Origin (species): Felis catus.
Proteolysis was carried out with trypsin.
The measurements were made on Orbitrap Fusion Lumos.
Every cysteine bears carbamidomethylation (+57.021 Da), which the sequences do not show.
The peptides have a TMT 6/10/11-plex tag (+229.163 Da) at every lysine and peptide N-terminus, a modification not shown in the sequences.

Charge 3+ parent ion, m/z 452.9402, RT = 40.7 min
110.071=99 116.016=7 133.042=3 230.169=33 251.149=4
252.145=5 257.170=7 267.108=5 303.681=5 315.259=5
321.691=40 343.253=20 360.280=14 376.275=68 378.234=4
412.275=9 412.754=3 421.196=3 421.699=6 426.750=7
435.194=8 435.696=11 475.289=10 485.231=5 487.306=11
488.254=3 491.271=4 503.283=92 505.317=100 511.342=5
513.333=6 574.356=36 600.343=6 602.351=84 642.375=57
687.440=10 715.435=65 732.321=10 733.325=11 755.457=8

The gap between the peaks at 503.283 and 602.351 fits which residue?
The peaks are 99.068 apart, matching valine (V) with residue mass 99.068.

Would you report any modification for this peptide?
No, nothing to report.

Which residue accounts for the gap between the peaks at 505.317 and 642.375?
Gap of 137.058 observed, consistent with residue mass 137.059 for histidine (H).

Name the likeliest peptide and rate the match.
LCVLHEK
Est. probability: 0.99

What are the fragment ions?
376.275 y(1) +K
505.317 y(2) +E
642.375 y(3) +H
321.691 y(3)^2
755.457 y(4) +L
378.234 y(4)^2
343.253 b(1) +L
503.283 b(2) +C
602.351 b(3) +V
715.435 b(4) +L
426.750 b(5)^2 +H
491.271 b(6)^2 +E
487.306 y(2)-18
315.259 a(1)
475.289 a(2)
574.356 a(3)
687.440 a(4)
251.149 int(LH)
267.108 int(HE)
110.071 imm. H
133.042 imm. C(cam)
230.169 tag ion

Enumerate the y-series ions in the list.
y1, y2, y3 and y4.

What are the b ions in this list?
b1, b2, b3, b4, b5 and b6.

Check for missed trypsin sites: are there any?
Missed cleavages: none.